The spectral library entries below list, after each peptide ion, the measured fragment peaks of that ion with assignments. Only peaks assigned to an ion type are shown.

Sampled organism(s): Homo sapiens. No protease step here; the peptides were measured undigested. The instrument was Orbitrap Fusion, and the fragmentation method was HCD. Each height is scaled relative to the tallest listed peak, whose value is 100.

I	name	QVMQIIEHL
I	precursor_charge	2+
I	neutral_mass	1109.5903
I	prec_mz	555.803
peak | MZ | intensity | label
1 | 84.044 | 13 | imm E-H2O
2 | 86.096 | 79 | imm L/I
3 | 101.071 | 17 | a1
4 | 104.053 | 27 | imm M
5 | 110.071 | 47 | imm H
6 | 132.102 | 11 | y1
7 | 200.139 | 30 | a2
8 | 210.124 | 11 | b2-H2O
9 | 228.134 | 13 | b2
10 | 260.106 | 17 | MQ internal
11 | 269.161 | 30 | y2
12 | 342.148 | 9 | b3-NH3
13 | 380.193 | 13 | y3-H2O
14 | 398.203 | 14 | y3
15 | 469.223 | 10 | b4-H2O
16 | 511.287 | 28 | y4
17 | 546.798 | 100 | prec-H2O^2
18 | 583.292 | 11 | b5-NH3
19 | 624.371 | 22 | y5
20 | 735.402 | 10 | y6-NH3
21 | 824.431 | 10 | b7-H2O
22 | 883.468 | 32 | y7
Est. probability: 0.99

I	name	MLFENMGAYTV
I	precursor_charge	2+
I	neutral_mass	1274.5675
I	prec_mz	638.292
peak | MZ | intensity | label
1 | 104.053 | 18 | imm M
2 | 118.086 | 33 | y1
3 | 120.081 | 58 | imm F
4 | 136.076 | 92 | imm Y
5 | 201.123 | 19 | y2-H2O
6 | 217.137 | 55 | a2
7 | 219.134 | 100 | y2
8 | 237.123 | 12 | YT-CO internal
9 | 245.132 | 26 | b2
10 | 265.118 | 15 | YT internal
11 | 277.119 | 10 | FE internal
12 | 364.187 | 10 | y3-H2O
13 | 382.198 | 16 | y3
14 | 391.162 | 10 | FEN internal
15 | 629.287 | 29 | prec-H2O^2
16 | 635.286 | 12 | b5
17 | 877.361 | 22 | b8-NH3
18 | 894.385 | 25 | b8
19 | 1013.439 | 15 | y9-H2O
20 | 1040.423 | 16 | b9-NH3
21 | 1041.428 | 18 | b9-NH3 13C
22 | 1057.448 | 35 | b9
23 | 1158.496 | 10 | b10
Est. probability: 0.99

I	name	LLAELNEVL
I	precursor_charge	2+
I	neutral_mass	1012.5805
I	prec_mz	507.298
peak | MZ | intensity | label
1 | 84.044 | 9 | imm E-H2O
2 | 86.096 | 100 | imm L/I
3 | 87.055 | 6 | imm N
4 | 102.055 | 14 | imm E
5 | 132.102 | 74 | y1
6 | 157.133 | 7 | LA-CO internal
7 | 185.128 | 6 | LA internal
8 | 199.180 | 21 | a2
9 | 201.087 | 8 | AE internal
10 | 226.082 | 4 | NE-H2O internal
11 | 227.175 | 19 | b2
12 | 228.134 | 7 | LN internal
13 | 231.170 | 14 | y2
14 | 243.134 | 4 | EL internal
15 | 244.093 | 12 | NE internal
16 | 298.213 | 7 | b3
17 | 314.171 | 12 | LAE internal
18 | 339.166 | 4 | ELN-H2O internal
19 | 343.161 | 5 | NEV internal
20 | 357.177 | 11 | ELN internal
21 | 399.261 | 4 | a4
22 | 427.255 | 13 | b4
23 | 540.340 | 7 | b5
24 | 637.357 | 4 | b6-NH3
25 | 654.382 | 8 | b6
26 | 766.398 | 11 | b7-NH3
27 | 769.407 | 6 | y7-H2O
28 | 783.423 | 69 | b7
29 | 865.467 | 15 | b8-NH3
30 | 882.492 | 40 | b8
Est. probability: 0.98

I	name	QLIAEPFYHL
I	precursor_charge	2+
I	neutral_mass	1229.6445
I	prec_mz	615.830
peak | MZ | intensity | label
1 | 86.096 | 31 | imm L/I
2 | 110.071 | 35 | imm H
3 | 120.081 | 10 | imm F
4 | 136.076 | 13 | imm Y
5 | 201.087 | 10 | AE internal
6 | 214.155 | 38 | a2
7 | 217.134 | 10 | PF-CO internal
8 | 224.139 | 22 | b2-H2O
9 | 242.150 | 22 | b2
10 | 245.129 | 14 | PF internal
11 | 251.150 | 9 | y2-H2O
12 | 269.161 | 44 | y2
13 | 273.135 | 5 | YH-CO internal
14 | 301.130 | 13 | YH internal
15 | 337.224 | 7 | b3-H2O
16 | 338.208 | 22 | b3-NH3
17 | 355.234 | 13 | b3
18 | 408.192 | 8 | PFY internal
19 | 409.245 | 14 | b4-NH3
20 | 432.224 | 13 | y3
21 | 537.303 | 11 | b5-H2O
22 | 538.288 | 16 | b5-NH3
23 | 545.251 | 8 | PFYH internal
24 | 579.292 | 5 | y4
25 | 606.825 | 100 | prec-H2O^2
26 | 676.345 | 78 | y5
27 | 781.425 | 9 | b7-H2O
28 | 787.377 | 13 | y6-H2O
29 | 805.387 | 12 | y6
30 | 858.414 | 5 | y7-H2O
31 | 876.424 | 39 | y7
32 | 944.487 | 8 | b8-H2O
33 | 989.508 | 37 | y8
Est. probability: 0.99